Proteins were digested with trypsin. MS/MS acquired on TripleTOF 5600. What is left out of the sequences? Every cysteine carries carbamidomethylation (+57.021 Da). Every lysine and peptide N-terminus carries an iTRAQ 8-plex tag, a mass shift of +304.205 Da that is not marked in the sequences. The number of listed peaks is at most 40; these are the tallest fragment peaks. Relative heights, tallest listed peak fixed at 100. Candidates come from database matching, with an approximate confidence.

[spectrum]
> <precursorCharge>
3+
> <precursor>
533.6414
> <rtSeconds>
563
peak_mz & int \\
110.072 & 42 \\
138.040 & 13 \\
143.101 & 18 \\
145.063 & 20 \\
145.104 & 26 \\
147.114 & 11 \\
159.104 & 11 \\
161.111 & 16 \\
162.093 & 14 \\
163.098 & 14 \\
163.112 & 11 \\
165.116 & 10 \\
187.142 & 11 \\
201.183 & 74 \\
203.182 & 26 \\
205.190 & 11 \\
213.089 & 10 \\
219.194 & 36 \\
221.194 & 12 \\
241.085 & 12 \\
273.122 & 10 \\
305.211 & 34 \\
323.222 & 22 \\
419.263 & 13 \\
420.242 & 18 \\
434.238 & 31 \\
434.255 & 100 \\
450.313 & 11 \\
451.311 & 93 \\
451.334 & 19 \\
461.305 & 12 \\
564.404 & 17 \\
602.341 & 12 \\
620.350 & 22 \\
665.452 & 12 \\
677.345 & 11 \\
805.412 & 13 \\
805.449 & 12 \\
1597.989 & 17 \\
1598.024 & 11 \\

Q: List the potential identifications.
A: EVSGQETIK (confident, 99%)

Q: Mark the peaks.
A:
305.211	tag ion
434.255	b1
451.311	y1
564.404	y2
602.341	b3-H2O
620.350	b3
665.452	y3
805.449	b5

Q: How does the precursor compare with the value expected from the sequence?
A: Since the calculated m/z is 533.6452, the error works out to -7.1 ppm.

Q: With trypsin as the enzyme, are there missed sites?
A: It has none.